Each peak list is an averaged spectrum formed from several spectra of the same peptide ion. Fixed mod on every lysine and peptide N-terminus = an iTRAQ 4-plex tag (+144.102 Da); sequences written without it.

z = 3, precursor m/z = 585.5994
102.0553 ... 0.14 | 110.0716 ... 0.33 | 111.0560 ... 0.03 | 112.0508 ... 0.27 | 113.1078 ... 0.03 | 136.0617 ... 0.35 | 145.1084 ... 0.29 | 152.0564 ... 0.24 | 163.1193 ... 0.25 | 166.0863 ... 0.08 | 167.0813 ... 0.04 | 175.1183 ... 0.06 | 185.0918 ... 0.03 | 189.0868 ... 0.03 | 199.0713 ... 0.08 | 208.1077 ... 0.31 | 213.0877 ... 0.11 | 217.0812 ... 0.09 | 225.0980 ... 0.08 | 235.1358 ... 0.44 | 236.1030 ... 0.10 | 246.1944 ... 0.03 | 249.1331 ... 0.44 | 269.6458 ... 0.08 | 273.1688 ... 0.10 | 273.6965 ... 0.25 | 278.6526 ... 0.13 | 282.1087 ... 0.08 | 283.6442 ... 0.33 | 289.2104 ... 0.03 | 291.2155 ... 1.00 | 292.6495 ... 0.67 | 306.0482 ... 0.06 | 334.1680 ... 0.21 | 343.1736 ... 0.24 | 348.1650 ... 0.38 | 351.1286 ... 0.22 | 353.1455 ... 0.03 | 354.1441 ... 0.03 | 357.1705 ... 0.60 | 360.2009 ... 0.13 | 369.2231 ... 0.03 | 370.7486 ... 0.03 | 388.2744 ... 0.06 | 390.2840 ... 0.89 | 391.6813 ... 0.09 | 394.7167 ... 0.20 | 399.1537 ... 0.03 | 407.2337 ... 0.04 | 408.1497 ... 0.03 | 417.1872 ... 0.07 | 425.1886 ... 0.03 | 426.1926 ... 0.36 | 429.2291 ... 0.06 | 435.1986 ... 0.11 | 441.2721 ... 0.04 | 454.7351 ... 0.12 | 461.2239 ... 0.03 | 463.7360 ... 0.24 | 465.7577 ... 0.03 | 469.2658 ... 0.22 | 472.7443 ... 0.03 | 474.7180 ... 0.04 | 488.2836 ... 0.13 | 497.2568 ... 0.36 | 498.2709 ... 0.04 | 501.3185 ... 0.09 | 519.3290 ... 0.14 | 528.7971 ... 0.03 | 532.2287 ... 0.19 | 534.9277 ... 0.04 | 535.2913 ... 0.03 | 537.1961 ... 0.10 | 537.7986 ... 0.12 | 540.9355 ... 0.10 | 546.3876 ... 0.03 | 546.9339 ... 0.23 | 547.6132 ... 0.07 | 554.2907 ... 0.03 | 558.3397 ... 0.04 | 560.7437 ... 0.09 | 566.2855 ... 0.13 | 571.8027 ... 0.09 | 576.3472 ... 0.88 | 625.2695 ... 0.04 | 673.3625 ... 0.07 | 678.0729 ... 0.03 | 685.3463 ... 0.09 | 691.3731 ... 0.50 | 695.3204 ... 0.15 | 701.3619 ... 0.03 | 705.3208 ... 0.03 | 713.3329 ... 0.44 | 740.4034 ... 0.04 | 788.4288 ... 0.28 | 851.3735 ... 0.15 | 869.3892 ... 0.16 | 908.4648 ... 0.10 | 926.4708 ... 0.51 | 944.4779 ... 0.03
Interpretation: QSHSESS(+79.97)PDGEVK [70%] or QSHSES(+79.97)SPDGEVK [25%]
These differ only in where the modification sits.
Source protein: Serine/arginine repetitive matrix protein 2 (Srrm2, Q8BTI8)
Ions assigned under the best match:
| m/z | ion |
|---|---|
| 291.2155 | y1 |
| 390.2840 | y2 |
| 519.3290 | y3 |
| 576.3472 | y4 |
| 691.3731 | y5 |
| 788.4288 | y6 |
| 394.7167 | y6^2+ |
| 273.1688 | b1 |
| 360.2009 | b2 |
| 497.2568 | b3 |
| 249.1331 | b3^2+ |
| 292.6495 | b4^2+ |
| 713.3329 | b5 |
| 357.1705 | b5^2+ |
| 501.3185 | y3-H2O |
| 558.3397 | y4-H2O |
| 673.3625 | y5-H2O |
| 429.2291 | y7-H3PO4^2+ |
| 944.4779 | y8-H3PO4 |
| 472.7443 | y8-H3PO4^2+ |
| 343.1736 | b2-NH3 |
| 566.2855 | b4-H2O |
| 283.6442 | b4-H2O^2+ |
| 695.3204 | b5-H2O |
| 348.1650 | b5-H2O^2+ |
| 391.6813 | b6-H2O^2+ |
| 869.3892 | b7-H3PO4 |
| 435.1986 | b7-H3PO4^2+ |
| 469.2658 | a3 |
| 685.3463 | a5 |
| 185.0918 | internal PD-CO |
| 189.0868 | internal SE-CO |
| 199.0713 | internal SE-H2O |
| 213.0877 | internal PD |
| 217.0812 | internal SE |
| 225.0980 | internal SH |
| 354.1441 | internal HSE |
| 399.1537 | internal PDGE |
| 102.0553 | immonium E |
| 110.0716 | immonium H |
| 145.1084 | cleaved tag |

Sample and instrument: Sample origin: Mus musculus. Fragmentation mode: HCD.